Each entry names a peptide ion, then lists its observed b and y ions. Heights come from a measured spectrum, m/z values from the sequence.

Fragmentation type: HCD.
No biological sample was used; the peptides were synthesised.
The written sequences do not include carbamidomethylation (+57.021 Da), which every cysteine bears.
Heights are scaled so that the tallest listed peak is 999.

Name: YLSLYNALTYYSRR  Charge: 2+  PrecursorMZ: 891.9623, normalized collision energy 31
175.119	939	y(1)
277.155	819	b(2)
331.220	60	y(2)
364.187	999	b(3)
418.252	70	y(3)
477.271	140	b(4)
515.277	100	y(8)++
572.299	100	y(9)++
581.315	120	y(4)
640.334	70	b(5)
653.831	250	y(10)++
710.373	260	y(11)++
744.379	110	y(5)
753.889	689	y(12)++
754.377	629	b(6)
810.431	270	y(13)++
825.414	120	b(7)
845.426	220	y(6)
958.510	170	y(7)
1029.548	130	y(8)
1143.591	210	y(9)
1306.654	190	y(10)
1419.738	30	y(11)
1506.770	120	y(12)
1608.806	200	b(13)

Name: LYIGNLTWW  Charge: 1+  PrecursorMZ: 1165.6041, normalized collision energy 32
205.097	235	y(1)
277.155	999	b(2)
390.239	162	b(3)
447.260	73	b(4)
492.224	44	y(3)
561.303	426	b(5)
605.308	29	y(4)
674.387	206	b(6)
775.435	59	b(7)
961.514	29	b(8)

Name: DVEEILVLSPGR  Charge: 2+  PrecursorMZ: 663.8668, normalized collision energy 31
175.119	110	y(1)
215.103	310	b(2)
329.193	340	y(3)
344.145	240	b(3)
416.225	929	y(4)
473.188	649	b(4)
529.309	769	y(5)
586.272	350	b(5)
628.378	749	y(6)
699.356	260	b(6)
741.462	999	y(7)
798.424	130	b(7)
854.546	330	y(8)
911.508	40	b(8)
983.588	220	y(9)
1112.631	160	y(10)

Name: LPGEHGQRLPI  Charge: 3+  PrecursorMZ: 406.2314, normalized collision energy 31
211.144	20	b(2)
229.155	250	y(2)
342.239	10	y(3)
410.743	240	y(7)++
438.228	180	b(8)++
475.264	30	y(8)++
494.770	20	b(9)++
498.340	40	y(4)
503.775	300	y(9)++
543.296	90	b(10)++
552.301	999	y(10)++
626.398	40	y(5)
683.420	200	y(6)
820.479	70	y(7)
875.448	50	b(8)
1006.543	30	y(9)

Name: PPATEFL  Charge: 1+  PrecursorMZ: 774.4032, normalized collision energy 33
132.102	110	y(1)
195.113	180	b(2)
266.150	609	b(3)
279.170	230	y(2)
367.198	559	b(4)
496.240	999	b(5)
643.309	509	b(6)
677.350	679	y(6)

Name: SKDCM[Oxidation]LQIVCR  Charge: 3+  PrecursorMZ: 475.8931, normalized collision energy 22
175.119	60	y(1)
216.134	90	b(2)
217.613	70	y(3)++
274.155	80	y(4)++
319.617	180	b(5)++
331.161	20	b(3)
335.150	170	y(2)
338.184	50	y(5)++
376.159	200	b(6)++
394.726	40	y(6)++
434.218	779	y(3)
440.189	350	b(7)++
468.244	20	y(7)++
491.192	40	b(4)
496.731	80	b(8)++
546.265	10	b(9)++
547.302	999	y(4)
605.773	30	y(9)++
638.227	300	b(5)
669.820	10	y(10)++
675.361	509	y(5)
751.311	180	b(6)
788.445	40	y(6)
879.370	190	b(7)
992.454	40	b(8)

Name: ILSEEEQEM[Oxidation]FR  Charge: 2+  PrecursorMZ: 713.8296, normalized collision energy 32
175.119	100	y(1)
227.175	519	b(2)
314.207	110	b(3)
322.187	130	y(2)
363.666	20	y(5)++
443.250	20	b(4)
469.223	140	y(3)
492.708	20	y(7)++
572.293	10	b(5)
598.265	180	y(4)
600.745	30	y(9)++
657.288	30	y(10)++
726.324	240	y(5)
855.367	290	y(6)
984.409	310	y(7)
1113.452	180	y(8)
1200.484	999	y(9)
1313.568	100	y(10)

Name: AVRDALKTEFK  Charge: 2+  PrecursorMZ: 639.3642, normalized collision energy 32
147.113	400	y(1)
171.113	90	b(2)
294.181	999	y(2)
327.214	110	b(3)
377.732	40	b(7)++
423.224	130	y(3)
428.256	100	b(8)++
442.241	160	b(4)
492.777	310	b(9)++
513.278	100	b(5)
524.271	230	y(4)
566.311	260	b(10)++
626.362	549	b(6)
652.366	90	y(5)
754.457	729	b(7)
836.488	80	y(7)
855.505	110	b(8)
951.515	60	y(8)
984.547	719	b(9)
1131.616	220	b(10)

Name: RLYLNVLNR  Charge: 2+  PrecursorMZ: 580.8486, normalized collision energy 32
175.119	999	y(1)
270.192	70	b(2)
289.162	90	y(2)
330.695	70	b(5)++
380.229	80	b(6)++
402.246	90	y(3)
433.256	80	b(3)
501.314	100	y(4)
546.340	170	b(4)
615.357	200	y(5)
660.383	509	b(5)
728.441	260	y(6)
759.451	699	b(6)
872.535	440	b(7)
891.505	609	y(7)
986.578	500	b(8)
1004.589	739	y(8)

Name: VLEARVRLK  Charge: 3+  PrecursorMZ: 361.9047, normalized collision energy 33
147.113	50	y(1)
213.160	30	b(2)
260.197	20	y(2)
371.756	430	y(6)++
416.298	20	y(3)
436.277	400	y(7)++
492.819	999	y(8)++
515.366	70	y(4)